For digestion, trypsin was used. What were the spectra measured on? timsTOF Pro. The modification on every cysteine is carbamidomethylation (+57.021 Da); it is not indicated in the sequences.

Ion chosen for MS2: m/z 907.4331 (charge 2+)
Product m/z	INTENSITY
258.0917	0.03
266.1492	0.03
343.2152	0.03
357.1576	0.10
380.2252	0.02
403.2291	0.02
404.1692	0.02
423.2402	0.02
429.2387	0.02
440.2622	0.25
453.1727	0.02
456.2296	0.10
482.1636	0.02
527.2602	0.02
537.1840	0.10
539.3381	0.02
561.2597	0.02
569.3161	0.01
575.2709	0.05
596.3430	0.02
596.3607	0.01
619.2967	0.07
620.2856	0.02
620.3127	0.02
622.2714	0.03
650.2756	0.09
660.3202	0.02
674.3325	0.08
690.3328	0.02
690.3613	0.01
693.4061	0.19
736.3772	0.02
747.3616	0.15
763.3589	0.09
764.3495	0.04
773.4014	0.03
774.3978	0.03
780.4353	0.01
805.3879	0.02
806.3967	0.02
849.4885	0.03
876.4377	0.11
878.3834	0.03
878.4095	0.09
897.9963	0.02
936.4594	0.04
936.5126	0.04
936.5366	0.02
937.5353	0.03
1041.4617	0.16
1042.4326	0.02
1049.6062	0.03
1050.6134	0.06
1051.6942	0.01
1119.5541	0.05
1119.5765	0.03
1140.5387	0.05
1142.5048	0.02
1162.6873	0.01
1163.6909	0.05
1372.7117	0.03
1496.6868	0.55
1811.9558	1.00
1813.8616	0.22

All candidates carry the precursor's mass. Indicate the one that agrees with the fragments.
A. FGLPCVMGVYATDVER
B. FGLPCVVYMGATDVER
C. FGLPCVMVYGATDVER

Which one? B, FGLPCVVYMGATDVER. Ion types: b and y; matched: 9 for A, 14 for B and 10 for C.

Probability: 99%
Fragment ions:
int(PCV) 357.1576
y3 403.2291
int(PCVV) 456.2296
b5 575.2709
y5 619.2967
y11++ 620.3127
b6 674.3325
y6 690.3328
y7 747.3616
b7 773.4014
y14++ 805.3879
y8 878.4095
b8 936.4594
y9 1041.4617
y10 1140.5387
y13 1496.6868
p 1813.8616